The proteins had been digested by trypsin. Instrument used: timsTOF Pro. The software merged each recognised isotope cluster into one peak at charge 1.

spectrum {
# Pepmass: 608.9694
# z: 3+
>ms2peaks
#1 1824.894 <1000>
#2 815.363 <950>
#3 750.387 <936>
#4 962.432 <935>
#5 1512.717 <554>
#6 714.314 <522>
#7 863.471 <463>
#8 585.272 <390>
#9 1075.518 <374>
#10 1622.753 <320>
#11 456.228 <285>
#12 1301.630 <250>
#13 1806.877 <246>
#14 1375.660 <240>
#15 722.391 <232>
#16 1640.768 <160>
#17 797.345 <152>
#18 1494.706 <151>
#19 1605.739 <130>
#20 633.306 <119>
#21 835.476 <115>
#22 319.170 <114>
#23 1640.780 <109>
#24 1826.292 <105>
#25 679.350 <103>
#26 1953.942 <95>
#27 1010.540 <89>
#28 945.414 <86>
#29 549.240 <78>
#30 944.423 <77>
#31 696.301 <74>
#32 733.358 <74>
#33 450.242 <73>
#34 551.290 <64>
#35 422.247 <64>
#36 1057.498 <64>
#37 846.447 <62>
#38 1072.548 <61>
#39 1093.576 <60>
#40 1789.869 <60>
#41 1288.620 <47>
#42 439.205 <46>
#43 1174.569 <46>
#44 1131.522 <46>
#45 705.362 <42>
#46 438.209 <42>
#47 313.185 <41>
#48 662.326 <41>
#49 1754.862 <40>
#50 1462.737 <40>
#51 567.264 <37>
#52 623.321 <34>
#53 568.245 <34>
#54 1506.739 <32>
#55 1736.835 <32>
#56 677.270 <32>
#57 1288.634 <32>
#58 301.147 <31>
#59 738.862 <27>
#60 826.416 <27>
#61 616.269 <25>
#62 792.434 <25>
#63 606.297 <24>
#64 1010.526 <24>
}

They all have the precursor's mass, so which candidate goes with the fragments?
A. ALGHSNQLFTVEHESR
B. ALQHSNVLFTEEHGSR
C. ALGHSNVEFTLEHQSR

It's B: ALQHSNVLFTEEHGSR.

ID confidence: confident
Peak labels:
313.185: b3
319.170: y3
422.247: a4
438.209: internal-HSNV
439.205: y4-NH3
450.242: b4
456.228: y4
567.264: y5-H2O
568.245: y5-NH3
585.272: y5
633.306: b6-H2O
696.301: y6-H2O
714.314: y6
722.391: a7
733.358: b7-NH3
750.387: b7
797.345: y7-H2O
815.363: y7
835.476: a8
846.447: b8-NH3
863.471: b8
944.423: y8-H2O
945.414: y8-NH3
962.432: y8
1010.540: b9
1057.498: y9-H2O
1075.518: y9
1093.576: b10-H2O
1174.569: y10
1288.634: y11
1375.660: y12
1494.706: y13-H2O
1506.739: b13
1512.717: y13
1622.753: y14-H2O
1640.780: y14
1736.835: y15-NH3
1824.894: p